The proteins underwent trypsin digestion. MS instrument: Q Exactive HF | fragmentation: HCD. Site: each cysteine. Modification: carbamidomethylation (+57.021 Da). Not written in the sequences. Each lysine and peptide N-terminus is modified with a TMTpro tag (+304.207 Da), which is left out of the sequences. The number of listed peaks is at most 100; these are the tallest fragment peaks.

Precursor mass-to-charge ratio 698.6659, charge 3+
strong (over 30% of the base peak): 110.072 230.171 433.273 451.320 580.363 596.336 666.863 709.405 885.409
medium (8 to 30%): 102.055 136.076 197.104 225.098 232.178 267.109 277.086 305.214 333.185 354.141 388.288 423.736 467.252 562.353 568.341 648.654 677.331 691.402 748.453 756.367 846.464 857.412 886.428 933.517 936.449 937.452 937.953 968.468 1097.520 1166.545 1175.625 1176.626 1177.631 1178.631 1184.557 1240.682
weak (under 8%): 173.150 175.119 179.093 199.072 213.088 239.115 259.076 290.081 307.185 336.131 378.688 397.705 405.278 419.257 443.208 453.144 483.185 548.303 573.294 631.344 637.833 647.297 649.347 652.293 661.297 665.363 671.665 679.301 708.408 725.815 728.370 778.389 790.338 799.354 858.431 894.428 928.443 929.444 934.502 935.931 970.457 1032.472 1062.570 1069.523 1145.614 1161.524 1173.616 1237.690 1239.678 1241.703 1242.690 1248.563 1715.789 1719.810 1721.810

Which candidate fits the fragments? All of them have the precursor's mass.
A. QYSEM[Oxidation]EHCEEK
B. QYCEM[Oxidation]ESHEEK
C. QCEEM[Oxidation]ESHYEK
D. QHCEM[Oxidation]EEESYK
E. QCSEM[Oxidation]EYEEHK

Option B, QYCEM[Oxidation]ESHEEK. Ion types: b and y; matched: 5 for A, 10 for B, 3 for C, 2 for D and 4 for E.

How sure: confident, 99%
Fragment annotation:
  451.32 y1
  580.36 y2
  709.41 y3
  846.46 y4
  423.74 y4^2+
  467.25 y5^2+
  433.27 b1
  596.34 b2
  756.37 b3
  885.41 b4
  562.35 y2-H2O
  661.30 y8-NH3^2+
  405.28 a1
  568.34 a2
  728.37 a3
  857.41 a4
  677.33 prec-CH4SO^3+
  197.10 SH-CO internal
  225.10 SH internal
  239.12 HE-CO internal
  259.08 EM[Oxidation]-H2O internal
  267.11 HE internal
  277.09 EM[Oxidation] internal
  290.08 CE internal
  336.13 ESH-H2O internal
  354.14 ESH internal
  453.14 YCE internal
  483.19 ESHE internal
  102.06 Imm-E
  110.07 Imm-H
  136.08 Imm-Y
  305.21 intact tag